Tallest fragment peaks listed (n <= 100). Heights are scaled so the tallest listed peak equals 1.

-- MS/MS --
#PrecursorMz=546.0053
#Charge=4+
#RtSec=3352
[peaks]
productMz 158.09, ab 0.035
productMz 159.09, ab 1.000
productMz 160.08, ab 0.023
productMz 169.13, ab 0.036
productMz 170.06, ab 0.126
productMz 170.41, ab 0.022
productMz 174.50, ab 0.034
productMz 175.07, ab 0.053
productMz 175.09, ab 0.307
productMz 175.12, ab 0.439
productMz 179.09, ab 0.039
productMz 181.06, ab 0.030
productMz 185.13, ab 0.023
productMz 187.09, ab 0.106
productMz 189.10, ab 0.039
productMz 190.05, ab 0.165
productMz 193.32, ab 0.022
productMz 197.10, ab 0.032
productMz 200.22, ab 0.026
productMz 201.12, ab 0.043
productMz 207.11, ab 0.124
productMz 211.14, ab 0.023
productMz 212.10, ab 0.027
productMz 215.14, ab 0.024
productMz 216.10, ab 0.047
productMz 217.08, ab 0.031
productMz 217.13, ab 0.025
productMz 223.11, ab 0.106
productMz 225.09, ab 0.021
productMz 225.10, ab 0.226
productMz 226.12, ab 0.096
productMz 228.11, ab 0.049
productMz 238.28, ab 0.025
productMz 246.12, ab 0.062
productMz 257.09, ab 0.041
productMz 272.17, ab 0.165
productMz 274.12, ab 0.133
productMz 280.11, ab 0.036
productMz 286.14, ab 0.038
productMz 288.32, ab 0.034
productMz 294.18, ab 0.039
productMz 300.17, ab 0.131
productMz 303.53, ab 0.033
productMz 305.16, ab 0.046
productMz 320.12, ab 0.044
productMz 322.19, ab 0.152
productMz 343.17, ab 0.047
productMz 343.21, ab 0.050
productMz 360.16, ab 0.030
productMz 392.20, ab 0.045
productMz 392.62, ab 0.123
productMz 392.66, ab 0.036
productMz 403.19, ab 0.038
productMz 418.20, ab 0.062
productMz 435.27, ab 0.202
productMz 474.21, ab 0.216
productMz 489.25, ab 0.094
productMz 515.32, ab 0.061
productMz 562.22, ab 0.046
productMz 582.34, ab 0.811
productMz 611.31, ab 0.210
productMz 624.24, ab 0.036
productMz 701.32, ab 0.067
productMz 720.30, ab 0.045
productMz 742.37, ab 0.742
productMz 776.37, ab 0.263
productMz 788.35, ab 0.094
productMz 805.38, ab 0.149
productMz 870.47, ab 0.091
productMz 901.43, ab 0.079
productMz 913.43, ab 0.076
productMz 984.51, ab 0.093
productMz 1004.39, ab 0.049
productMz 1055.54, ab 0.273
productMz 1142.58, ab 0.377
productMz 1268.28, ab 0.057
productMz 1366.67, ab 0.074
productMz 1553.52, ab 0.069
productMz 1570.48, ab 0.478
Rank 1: GSFWSSYSHSANKC(cam)FIFR
Confidence: 0.99
Also possible: none found
Chemical formula: C100H137N27O27S
Precursor mass error: +1.1 ppm
Explained intensity: 52%
Species: Schistosoma mansoni
Explained peaks: 158.09 -> y_1-NH3; 159.09 -> imm(W); 175.07 -> int(SS); 175.12 -> y_1; 197.10 -> int(SH-CO); 225.10 -> int(SH); 274.12 -> b_3-H2O; 305.16 -> y_2-NH3; 322.19 -> y_2; 435.27 -> y_3; 474.21 -> int(ANKC(cam)); 582.34 -> y_4; 742.37 -> y_5; 870.47 -> y_6; 984.51 -> y_7; 1055.54 -> y_8; 1142.58 -> y_9; 1366.67 -> y_11

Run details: The sample was prepared from Schistosoma mansoni. Recorded for this sample: material: esophageal fragment; time: adult, 45 days after mouse infection. The enzyme used for digestion was trypsin.